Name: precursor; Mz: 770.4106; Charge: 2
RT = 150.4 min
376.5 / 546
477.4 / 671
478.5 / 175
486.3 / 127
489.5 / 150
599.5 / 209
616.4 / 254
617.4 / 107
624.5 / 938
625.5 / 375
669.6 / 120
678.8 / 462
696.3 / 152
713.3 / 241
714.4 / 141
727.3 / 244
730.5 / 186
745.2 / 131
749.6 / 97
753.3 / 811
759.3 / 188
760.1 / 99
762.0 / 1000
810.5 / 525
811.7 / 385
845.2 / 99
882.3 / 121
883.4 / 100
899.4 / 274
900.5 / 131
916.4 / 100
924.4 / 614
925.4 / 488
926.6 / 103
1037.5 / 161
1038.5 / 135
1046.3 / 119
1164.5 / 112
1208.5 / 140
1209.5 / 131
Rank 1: SPFGNLNWFTK[TMT6plex], probability 99%
Mods: a TMT 6/10/11-plex tag on K11; Formula: C71[13C]4H107N16[15N]O18; Calculated mass: 1538.8085 Da; Precursor error: -1.2 ppm; Intensity explained: 61%; Bonds covered: 8 of 10; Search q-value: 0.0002; Taxon: Mus musculus; Precursor neutral mass: 1538.807 Da
Ions assigned: 624.5 is y3; 477.4 is y2; 924.4 is y5; 376.5 is y1; 810.5 is y4; 678.8 is y9++; 625.5 is y3 isotope; 899.4 is b8-NH3; 616.4 is b6; 713.3 is b7-NH3; 599.5 is b6-NH3; 730.5 is b7; 478.5 is y2 isotope; 1037.5 is y6; 714.4 is b7-NH3 isotope; 1208.5 is y8; 1038.5 is y6 isotope; 900.5 is b8-NH3 isotope; 1209.5 is y8 isotope; 486.3 is b5-NH3; 1164.5 is b10; 617.4 is b6 isotope; 916.4 is b8

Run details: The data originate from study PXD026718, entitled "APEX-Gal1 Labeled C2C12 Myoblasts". Sample origin: Mus musculus. Recorded for this sample: strain: C2C12; material: myoblast cells; treatment: APEX-galectin-1 proximity labeling; extract: streptavidin enrichment of biotinylated proteins. Protease for the digest: trypsin. Fragmentation by CID; spectra measured on Orbitrap Fusion. Fragment masses are of low resolution, good to about 0.5 m/z.